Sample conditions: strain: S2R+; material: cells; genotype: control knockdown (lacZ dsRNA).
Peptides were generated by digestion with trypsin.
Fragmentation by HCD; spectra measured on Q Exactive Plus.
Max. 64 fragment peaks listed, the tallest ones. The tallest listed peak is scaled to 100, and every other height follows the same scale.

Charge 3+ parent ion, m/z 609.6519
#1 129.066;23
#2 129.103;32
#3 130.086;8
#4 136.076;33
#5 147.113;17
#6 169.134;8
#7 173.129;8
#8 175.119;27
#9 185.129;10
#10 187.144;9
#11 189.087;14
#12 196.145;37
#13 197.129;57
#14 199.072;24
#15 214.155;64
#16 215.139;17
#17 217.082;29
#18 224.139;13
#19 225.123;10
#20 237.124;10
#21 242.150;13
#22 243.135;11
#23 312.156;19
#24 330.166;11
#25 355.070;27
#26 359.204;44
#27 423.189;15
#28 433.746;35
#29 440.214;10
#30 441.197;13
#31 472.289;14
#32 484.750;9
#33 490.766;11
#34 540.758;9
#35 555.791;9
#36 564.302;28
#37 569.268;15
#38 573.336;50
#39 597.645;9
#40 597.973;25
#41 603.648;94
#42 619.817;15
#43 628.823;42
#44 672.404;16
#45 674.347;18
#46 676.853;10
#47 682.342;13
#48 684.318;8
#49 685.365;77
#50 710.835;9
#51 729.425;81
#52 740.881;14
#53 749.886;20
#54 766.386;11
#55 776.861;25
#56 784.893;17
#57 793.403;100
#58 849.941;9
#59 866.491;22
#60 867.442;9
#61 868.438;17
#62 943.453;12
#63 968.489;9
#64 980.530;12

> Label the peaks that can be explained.
y1 175.119 | y3 359.204 | y4 472.289 | y5 573.336 | y6 672.404 | y7 729.425 | y8 866.491 | y8^2 433.746 | y9 980.530 | y9^2 490.766 | y10^2 564.302 | y11^2 628.823 | y12^2 685.365 | y13^2 749.886 | y14^2 793.403 | y15^2 849.941 | b2 242.150 | y10-NH3^2 555.791 | y11-H2O^2 619.817 | y12-NH3^2 676.853 | y13-H2O^2 740.881 | y14-NH3^2 784.893 | b2-H2O 224.139 | b2-NH3 225.123 | b3-NH3 312.156 | b4-H2O 440.214 | b4-NH3 441.197 | b6-H2O 682.342 | b8-H2O 943.453 | b9-H2O^2 540.758 | b10-H2O^2 569.268 | a2 214.155 | p-H2O^3 603.648 | int TL-CO 187.144 | int SE-CO 189.087 | int TL-H2O 197.129 | int SE-H2O 199.072 | int TL 215.139 | int SE 217.082 | int EL 243.135 | int ISE 330.166

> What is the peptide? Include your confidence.
QISELEFNHGVTLPSR - 99%